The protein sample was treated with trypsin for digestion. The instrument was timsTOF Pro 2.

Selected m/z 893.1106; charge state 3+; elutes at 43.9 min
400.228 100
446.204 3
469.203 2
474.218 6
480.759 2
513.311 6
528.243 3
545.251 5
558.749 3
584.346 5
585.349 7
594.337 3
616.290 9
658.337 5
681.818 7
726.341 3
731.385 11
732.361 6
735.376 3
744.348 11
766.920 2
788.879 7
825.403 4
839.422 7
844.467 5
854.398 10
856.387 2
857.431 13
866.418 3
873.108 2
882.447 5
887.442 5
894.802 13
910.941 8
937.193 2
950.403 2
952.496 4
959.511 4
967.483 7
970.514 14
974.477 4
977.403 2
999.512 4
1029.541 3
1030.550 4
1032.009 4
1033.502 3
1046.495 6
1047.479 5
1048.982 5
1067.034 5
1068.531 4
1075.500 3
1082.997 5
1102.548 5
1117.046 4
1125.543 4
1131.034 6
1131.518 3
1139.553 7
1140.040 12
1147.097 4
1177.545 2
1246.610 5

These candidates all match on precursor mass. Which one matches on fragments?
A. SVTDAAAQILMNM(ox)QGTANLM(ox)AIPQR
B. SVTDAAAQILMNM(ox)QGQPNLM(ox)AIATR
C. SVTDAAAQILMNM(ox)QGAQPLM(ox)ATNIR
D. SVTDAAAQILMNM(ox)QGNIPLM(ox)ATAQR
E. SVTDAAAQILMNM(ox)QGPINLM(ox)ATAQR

It's A: SVTDAAAQILMNM(ox)QGTANLM(ox)AIPQR. Totals of matched b and y ions: 19 for A, 13 for B, 13 for C, 13 for D and 13 for E.

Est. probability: 85%
Runners-up: SVTDAAAQILM(ox)NMQGTANLM(ox)AIPQR (confidence 10%)
Ions assigned, assuming the first: 400.23 is y3 +PQR; 513.31 is y4 +I; 584.35 is y5 +A; 731.39 is y6 +M(ox); 844.47 is y7 +L; 1029.54 is y9 +AN; 658.34 is y12^2 +QGT; 788.88 is y14^2 +NM(ox); 854.40 is y15^2 +M; 910.94 is y16^2 +L; 967.48 is y17^2 +I; 1067.03 is y19^2 +AQ; 1102.55 is y20^2 +A; 474.22 is b5; 545.25 is b6 +A; 616.29 is b7 +A; 744.35 is b8 +Q; 857.43 is b9 +I; 970.51 is b10 +L; 726.34 is b8-H2O; 839.42 is b9-H2O; 952.50 is b10-H2O; 446.20 is internal ANLM(ox)